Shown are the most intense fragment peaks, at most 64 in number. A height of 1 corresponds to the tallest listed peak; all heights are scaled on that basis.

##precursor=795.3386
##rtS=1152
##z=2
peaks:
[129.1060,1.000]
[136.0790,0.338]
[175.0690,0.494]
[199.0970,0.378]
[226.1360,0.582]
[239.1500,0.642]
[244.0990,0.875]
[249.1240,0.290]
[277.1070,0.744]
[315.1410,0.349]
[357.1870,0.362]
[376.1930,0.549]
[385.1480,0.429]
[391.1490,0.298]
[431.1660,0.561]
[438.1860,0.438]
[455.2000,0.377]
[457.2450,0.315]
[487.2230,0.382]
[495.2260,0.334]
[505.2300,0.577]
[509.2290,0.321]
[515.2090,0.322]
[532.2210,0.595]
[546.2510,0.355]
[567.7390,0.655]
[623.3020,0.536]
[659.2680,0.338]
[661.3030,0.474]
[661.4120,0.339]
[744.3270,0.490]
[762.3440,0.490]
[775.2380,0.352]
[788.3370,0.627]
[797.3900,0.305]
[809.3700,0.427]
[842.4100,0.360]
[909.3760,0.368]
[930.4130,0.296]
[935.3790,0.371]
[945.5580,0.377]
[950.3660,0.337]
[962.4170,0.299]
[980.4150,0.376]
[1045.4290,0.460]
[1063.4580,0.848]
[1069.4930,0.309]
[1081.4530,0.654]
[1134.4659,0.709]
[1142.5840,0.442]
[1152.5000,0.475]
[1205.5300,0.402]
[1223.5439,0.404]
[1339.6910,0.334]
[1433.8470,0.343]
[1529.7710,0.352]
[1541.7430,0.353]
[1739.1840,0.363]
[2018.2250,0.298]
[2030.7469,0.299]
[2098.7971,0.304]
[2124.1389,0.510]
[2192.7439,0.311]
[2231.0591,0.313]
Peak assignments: 438.19 is y5, 509.23 is y6 +A, 376.19 is b3 +LDF, 505.23 is b4 +E, 762.34 is b6 +QE, 909.38 is b7 +M(ox), 980.42 is b8 +A, 1081.45 is b9 +T, 1152.50 is b10 +A, 1223.54 is b11 +A, 175.07 is y2-H2O, 487.22 is b4-H2O, 744.33 is b6-H2O, 962.42 is b8-H2O, 1063.46 is b9-H2O, 1134.47 is b10-H2O, 1205.53 is b11-H2O
Top candidate: LDFEQEM(ox)ATAASSSS
Reliability: almost certain, 99%
Chemical formula: C64H100N16O29S
Calculated mass: 1588.6563 Da
Intensity explained: 29%
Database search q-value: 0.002
Precursor neutral mass: 1588.663 Da
Order not fixed by the main ion series: L1-F3, Q5-E6

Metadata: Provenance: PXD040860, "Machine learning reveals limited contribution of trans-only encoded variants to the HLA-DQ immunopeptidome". Source organism: Homo sapiens. No digest: the peptides were measured without adding a protease. The instrument was TripleTOF 5600.